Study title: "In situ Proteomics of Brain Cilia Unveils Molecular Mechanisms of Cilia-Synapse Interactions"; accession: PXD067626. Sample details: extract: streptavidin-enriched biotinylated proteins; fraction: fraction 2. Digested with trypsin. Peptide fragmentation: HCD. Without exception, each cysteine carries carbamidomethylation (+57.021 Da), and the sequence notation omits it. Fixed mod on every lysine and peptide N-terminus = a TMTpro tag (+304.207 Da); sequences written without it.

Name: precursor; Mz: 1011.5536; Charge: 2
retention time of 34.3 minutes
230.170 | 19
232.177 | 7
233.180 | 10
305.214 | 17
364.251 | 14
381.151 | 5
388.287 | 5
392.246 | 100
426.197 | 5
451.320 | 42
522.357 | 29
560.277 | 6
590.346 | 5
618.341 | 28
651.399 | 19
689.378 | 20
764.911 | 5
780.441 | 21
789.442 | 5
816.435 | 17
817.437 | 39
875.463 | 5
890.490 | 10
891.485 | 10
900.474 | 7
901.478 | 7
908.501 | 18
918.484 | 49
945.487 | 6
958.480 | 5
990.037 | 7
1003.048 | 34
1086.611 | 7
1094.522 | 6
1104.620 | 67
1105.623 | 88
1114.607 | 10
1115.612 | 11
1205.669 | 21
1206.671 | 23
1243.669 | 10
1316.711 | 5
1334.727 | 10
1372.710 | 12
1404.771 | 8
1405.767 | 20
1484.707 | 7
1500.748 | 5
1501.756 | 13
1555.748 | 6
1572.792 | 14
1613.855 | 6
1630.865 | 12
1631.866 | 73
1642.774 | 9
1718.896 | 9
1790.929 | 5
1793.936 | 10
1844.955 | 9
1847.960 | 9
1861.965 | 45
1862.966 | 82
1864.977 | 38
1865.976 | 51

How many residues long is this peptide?
Length: 13 residues.

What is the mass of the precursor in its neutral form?
M = (m/z − 1.00728) × 2 = 2021.093 Da.

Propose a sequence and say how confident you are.
SPEAQTPVQEEAK - 99%

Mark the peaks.
451.320 is y1+; 522.357 is y2+; 651.399 is y3+; 780.441 is y4+; 908.501 is y5+; 1104.620 is y7+; 1205.669 is y8+; 1404.771 is y10+; 1630.865 is y12+; 392.246 is b1+; 618.341 is b3+; 689.378 is b4+; 817.437 is b5+; 918.484 is b6+; 1114.607 is b8+; 1500.748 is b11+; 890.490 is y5-H2O+; 1086.611 is y7-H2O+; 1316.711 is y9-NH3+; 900.474 is b6-H2O+; 364.251 is a1+; 590.346 is a3+; 789.442 is a5+; 1003.048 is precursor-NH3++; 426.197 is int. PEAQ; 305.214 is intact tag; 891.485 is y5-H2O+ iso1; 901.478 is b6-H2O+ iso1; 1105.623 is y7+ iso1; 1115.612 is b8+ iso1; 1206.671 is y8+ iso1